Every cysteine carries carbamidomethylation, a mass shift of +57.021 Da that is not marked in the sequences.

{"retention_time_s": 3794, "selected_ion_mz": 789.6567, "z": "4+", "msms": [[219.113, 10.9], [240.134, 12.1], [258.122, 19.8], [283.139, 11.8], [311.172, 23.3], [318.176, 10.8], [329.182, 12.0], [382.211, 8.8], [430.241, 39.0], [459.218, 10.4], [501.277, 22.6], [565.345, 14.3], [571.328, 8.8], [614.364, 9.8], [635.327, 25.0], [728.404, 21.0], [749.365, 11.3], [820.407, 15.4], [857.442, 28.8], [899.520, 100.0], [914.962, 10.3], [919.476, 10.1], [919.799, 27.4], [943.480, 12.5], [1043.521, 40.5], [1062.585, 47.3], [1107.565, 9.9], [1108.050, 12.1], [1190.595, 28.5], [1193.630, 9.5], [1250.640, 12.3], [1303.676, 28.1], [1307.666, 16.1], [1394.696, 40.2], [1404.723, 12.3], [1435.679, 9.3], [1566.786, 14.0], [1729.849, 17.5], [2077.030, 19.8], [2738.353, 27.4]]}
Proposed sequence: AASVAPALNFHGGGHLNHTLFWENLAPASR
Certainty: confident
Modified residues: none
Molecular formula: C143H211N43O39
Calculated mass: 3154.5849 Da
Precursor error: +4.0 ppm
Protein: Superoxide dismutase (SMACR_05700, A0A8S8ZSY2)
Order taken from the database: A1-V4, P6-F10, H15-H18, P27-R30
Fragment annotation:
| m/z | ion |
|---|---|
| 240.13 | internal-APA |
| 311.17 | b4-18 |
| 329.18 | b4 |
| 382.21 | b5-18 |
| 430.24 | y4 |
| 501.28 | y5 |
| 614.36 | y6 |
| 728.40 | y7 |
| 857.44 | y8 |
| 919.48 | y25^3 |
| 1043.52 | y9 |
| 1107.57 | y20^2 |
| 1190.60 | y10 |
| 1250.64 | b14 |
| 1303.68 | y11 |
| 1404.72 | y12 |
| 2077.03 | y19 |
| 2738.35 | y25-18 |

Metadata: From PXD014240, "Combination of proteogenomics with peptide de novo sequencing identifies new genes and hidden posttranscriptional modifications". Sampled organism(s): Sordaria macrospora. The sample: strain: R19027 (wild type); genotype: wild type; genome: PRJNA391581; material: mycelium; time: 7 days; medium: BMM liquid medium; method: trypsin digestion, pH 8. Proteolysis was carried out with trypsin.